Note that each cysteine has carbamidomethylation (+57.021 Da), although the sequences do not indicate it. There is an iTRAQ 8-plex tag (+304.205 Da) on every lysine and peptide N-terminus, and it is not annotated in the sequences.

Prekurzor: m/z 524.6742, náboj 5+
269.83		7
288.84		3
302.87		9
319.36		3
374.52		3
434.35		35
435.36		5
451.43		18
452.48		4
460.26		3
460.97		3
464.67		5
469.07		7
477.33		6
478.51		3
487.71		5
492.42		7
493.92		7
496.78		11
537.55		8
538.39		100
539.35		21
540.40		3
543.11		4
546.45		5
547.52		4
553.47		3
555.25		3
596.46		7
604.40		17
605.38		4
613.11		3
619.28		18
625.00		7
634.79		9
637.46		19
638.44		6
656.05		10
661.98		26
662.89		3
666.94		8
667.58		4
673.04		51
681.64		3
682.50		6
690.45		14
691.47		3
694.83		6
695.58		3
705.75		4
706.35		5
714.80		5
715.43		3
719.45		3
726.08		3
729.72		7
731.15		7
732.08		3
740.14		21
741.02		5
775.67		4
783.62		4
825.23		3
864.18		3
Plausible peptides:
1. EAVDDQESLHPSNQQVSK (0.99)
PTMs: only the fixed ones
Chemical formula: C96[13C]14H179N31[15N]2O40
Calculated mass: 2618.3397 Da
Mass error: -2.0 ppm
Matched intensity: 52%
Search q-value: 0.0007
Precursor neutral mass: 2618.335 Da
Fragment assignments:
269.83		7 <?>
288.84		3 <?>
302.87		9 <b3 2+>
319.36		3 <?>
374.52		3 <?>
434.35		35 <b1>
435.36		5 <b1 13C>
451.43		18 <y1>
452.48		4 <y1 13C>
460.26		3 <?>
460.97		3 <?>
464.67		5 <?>
469.07		7 <?>
477.33		6 <a2>
478.51		3 <?>
487.71		5 <?>
492.42		7 <?>
493.92		7 <?>
496.78		11 <?>
537.55		8 <?>
538.39		100 <y2>
539.35		21 <y2 13C>
540.40		3 <?>
543.11		4 <?>
546.45		5 <?>
547.52		4 <?>
553.47		3 <?>
555.25		3 <?>
596.46		7 <?>
604.40		17 <b3>
605.38		4 <b3 13C>
613.11		3 <?>
619.28		18 <?>
625.00		7 <?>
634.79		9 <?>
637.46		19 <y3>
638.44		6 <y3 13C>
656.05		10 <y9-H2O 2+>
661.98		26 <?>
662.89		3 <?>
666.94		8 <?>
667.58		4 <?>
673.04		51 <y15 3+>
681.64		3 <?>
682.50		6 <?>
690.45		14 <?>
691.47		3 <?>
694.83		6 <?>
695.58		3 <?>
705.75		4 <?>
706.35		5 <?>
714.80		5 <?>
715.43		3 <?>
719.45		3 <b4>
726.08		3 <?>
729.72		7 <?>
731.15		7 <?>
732.08		3 <?>
740.14		21 <?>
741.02		5 <?>
775.67		4 <?>
783.62		4 <?>
825.23		3 <?>
864.18		3 <?>

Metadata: The sample was sourced from Rattus rattus. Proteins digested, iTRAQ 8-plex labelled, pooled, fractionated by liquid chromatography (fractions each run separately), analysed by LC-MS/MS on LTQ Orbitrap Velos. Sample details: material: INS-1E insulinoma cells; strain: INS-1E. Proteolytic enzyme: trypsin. MS instrument: LTQ Orbitrap Velos | fragmentation: CID. Fragments were measured at unit resolution, so match them within 0.5 m/z.